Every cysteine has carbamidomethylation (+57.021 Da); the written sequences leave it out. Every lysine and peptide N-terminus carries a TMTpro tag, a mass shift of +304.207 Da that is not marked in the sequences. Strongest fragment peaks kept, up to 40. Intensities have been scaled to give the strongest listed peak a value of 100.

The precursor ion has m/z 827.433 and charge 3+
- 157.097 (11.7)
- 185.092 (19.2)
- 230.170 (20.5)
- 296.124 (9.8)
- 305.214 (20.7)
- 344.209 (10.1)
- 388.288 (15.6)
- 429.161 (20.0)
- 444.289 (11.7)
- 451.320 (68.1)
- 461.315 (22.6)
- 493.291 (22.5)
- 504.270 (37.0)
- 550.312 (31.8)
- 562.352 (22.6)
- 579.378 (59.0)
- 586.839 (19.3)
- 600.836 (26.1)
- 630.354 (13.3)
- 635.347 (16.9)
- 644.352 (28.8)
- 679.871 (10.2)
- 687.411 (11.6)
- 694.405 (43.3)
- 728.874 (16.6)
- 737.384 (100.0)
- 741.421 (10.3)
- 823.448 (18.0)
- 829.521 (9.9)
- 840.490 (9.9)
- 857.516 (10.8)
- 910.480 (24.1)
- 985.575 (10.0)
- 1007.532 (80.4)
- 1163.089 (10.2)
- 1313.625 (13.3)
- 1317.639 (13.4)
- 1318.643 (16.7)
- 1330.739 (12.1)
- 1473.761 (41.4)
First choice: RPEAVQNTSADPSEDQK
Certainty: 99%
Theoretical neutral mass: 2479.2800 Da; Matched intensity: 84%; Bond coverage: 14 of 16; Organism: Rattus norvegicus; Measured neutral mass: 2479.277 Da; Residues whose order the peaks leave open: P2-E3, A4-V5
Peak identities:
m/z 157.097: PS-CO internal
m/z 185.092: PS internal
m/z 305.214: intact tag
m/z 344.209: b3++
m/z 429.161: DPSE internal
m/z 451.320: y1
m/z 461.315: b1
m/z 493.291: b6++
m/z 504.270: y6++
m/z 550.312: b7++
m/z 562.352: y2-NH3
m/z 579.378: y2
m/z 600.836: b8++
m/z 635.347: b9-H2O++
m/z 644.352: b9++
m/z 679.871: b10++
m/z 687.411: b3
m/z 694.405: y3
m/z 728.874: b11-NH3++
m/z 737.384: b11++
m/z 741.421: b4-NH3
m/z 823.448: y4
m/z 829.521: a5
m/z 840.490: b5-NH3
m/z 857.516: b5
m/z 910.480: y5
m/z 985.575: b6
m/z 1007.532: y6
m/z 1473.761: b11

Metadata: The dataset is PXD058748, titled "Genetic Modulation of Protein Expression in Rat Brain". The biological source of the sample is Rattus norvegicus. The sample: material: whole brain. The digesting enzyme was trypsin. The peptide ions were fragmented by HCD; the mass spectrometer was Orbitrap Fusion.